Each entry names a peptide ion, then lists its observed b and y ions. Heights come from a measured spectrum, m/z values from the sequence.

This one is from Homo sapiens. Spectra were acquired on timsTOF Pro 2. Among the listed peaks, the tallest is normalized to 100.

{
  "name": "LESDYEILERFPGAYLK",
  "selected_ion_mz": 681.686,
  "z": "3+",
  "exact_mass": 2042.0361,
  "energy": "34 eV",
  "ms2": [[243.13,100.00,"b2"],[423.26,56.54,"y3"],[551.32,29.35,"y5"],[648.37,39.14,"y6"],[718.40,92.38,"y12^2"],[775.38,26.10,"b13^2"],[795.44,40.21,"y7"],[799.93,95.65,"y13^2"],[857.45,63.04,"y14^2"],[900.96,91.31,"y15^2"],[965.48,71.73,"y16^2"],[1080.58,47.83,"y9"],[1193.67,46.73,"y10"]]
}

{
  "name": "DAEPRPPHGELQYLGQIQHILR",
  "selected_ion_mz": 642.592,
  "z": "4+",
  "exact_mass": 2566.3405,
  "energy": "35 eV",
  "ms2": [[288.20,53.47,"y2"],[316.11,49.05,"b3"],[401.29,83.01,"y3"],[450.72,55.32,"b8^2"],[538.35,70.46,"y4"],[539.33,64.16,"y9^2"],[543.75,40.26,"b10^2"],[569.27,66.65,"b5"],[600.29,46.53,"b11^2"],[664.32,96.88,"b12^2"],[666.32,6.92,"b6"],[666.40,100.00,"y5"],[745.85,42.77,"b13^2"],[763.37,36.47,"b7"],[779.49,24.52,"y6"],[894.94,58.50,"b16^2"],[900.43,33.96,"b8"],[902.99,27.66,"y15^2"],[907.55,31.45,"y7"],[964.57,47.80,"y8"],[1015.51,42.14,"b18^2"],[1077.65,33.96,"y9"],[1086.50,38.99,"b10"],[1140.58,24.52,"b20^2"],[1199.58,13.83,"b11"],[1226.66,16.98,"y21^2"],[1240.72,15.72,"y10"],[1327.64,32.71,"b12"]]
}

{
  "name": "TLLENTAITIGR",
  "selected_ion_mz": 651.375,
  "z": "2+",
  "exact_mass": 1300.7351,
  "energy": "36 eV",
  "ms2": [[215.14,19.74,"b2"],[232.14,23.84,"y2"],[328.22,14.87,"b3"],[345.22,19.23,"y3"],[446.27,31.03,"y4"],[457.27,15.12,"b4"],[559.36,25.90,"y5"],[630.39,42.55,"y6"],[672.36,6.41,"b6"],[731.44,64.60,"y7"],[743.39,6.41,"b7"],[845.48,50.24,"y8"],[957.53,8.72,"b9"],[974.53,100.00,"y9"],[1070.61,16.41,"b10"],[1087.61,15.64,"y10"]]
}

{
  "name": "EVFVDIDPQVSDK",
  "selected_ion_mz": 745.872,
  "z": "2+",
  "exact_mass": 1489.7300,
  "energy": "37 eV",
  "ms2": [[349.17,66.50,"y3"],[376.19,32.64,"b3"],[475.26,23.43,"b4"],[576.30,27.61,"y5"],[590.28,20.92,"b5"],[673.35,51.46,"y6"],[788.38,27.20,"y7"],[901.46,100.00,"y8"],[915.45,29.30,"b8"],[1016.49,38.92,"y9"],[1115.56,10.46,"y10"],[1262.63,15.89,"y11"]]
}

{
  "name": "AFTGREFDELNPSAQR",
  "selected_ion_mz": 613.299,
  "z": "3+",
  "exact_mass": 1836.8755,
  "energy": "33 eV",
  "ms2": [[374.21,45.39,"y3"],[461.25,100.00,"y4"],[533.28,44.60,"b5"],[558.30,42.31,"y5"],[662.33,56.93,"b6"],[672.34,43.07,"y6"],[759.87,43.85,"y13^2"],[785.43,60.01,"y7"],[809.39,35.38,"b7"],[810.39,50.00,"y14^2"],[914.47,39.23,"y8"],[924.42,94.63,"b8"],[1053.46,43.07,"b9"],[1166.55,33.08,"b10"]]
}

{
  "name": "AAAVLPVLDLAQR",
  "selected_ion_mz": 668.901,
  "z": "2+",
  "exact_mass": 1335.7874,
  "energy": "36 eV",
  "ms2": [[214.12,13.53,"b3"],[303.18,3.11,"y2"],[313.19,26.05,"b4"],[374.21,7.31,"y3"],[426.27,13.73,"b5"],[487.30,21.84,"y4"],[523.32,4.61,"b6"],[602.33,14.03,"y5"],[622.39,5.61,"b7"],[715.41,15.43,"y6"],[814.48,7.21,"y7"],[850.50,4.91,"b9"],[911.53,100.00,"y8"],[1024.61,14.33,"y9"],[1123.68,0.90,"y10"],[1194.72,2.00,"y11"]]
}

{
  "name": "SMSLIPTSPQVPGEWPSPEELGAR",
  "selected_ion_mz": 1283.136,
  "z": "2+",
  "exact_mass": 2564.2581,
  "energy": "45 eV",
  "ms2": [[419.20,61.62,"b4"],[532.28,20.94,"b5"],[730.38,100.00,"b7"],[817.41,36.04,"b8"],[1141.59,29.08,"b11"],[1424.71,65.14,"b14"]]
}

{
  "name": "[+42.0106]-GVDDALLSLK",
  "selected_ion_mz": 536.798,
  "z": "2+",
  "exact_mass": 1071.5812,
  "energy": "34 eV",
  "ms2": [[199.11,84.18,"b2"],[260.20,100.00,"y2"],[347.23,56.69,"y3"],[460.31,76.66,"y4"],[613.28,73.34,"b6"],[726.37,54.15,"b7"],[813.40,29.17,"b8"]]
}

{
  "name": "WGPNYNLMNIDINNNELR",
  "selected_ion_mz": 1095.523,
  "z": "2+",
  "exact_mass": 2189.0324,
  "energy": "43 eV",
  "ms2": [[417.25,7.57,"y3"],[732.31,25.00,"b6"],[759.37,50.00,"y6"],[845.39,15.91,"b7"],[872.46,49.24,"y7"],[976.43,8.33,"b8"],[1090.48,100.00,"b9"],[1203.56,31.05,"b10"],[1214.61,20.46,"y10"],[1318.59,18.95,"b11"],[1345.65,7.57,"y11"]]
}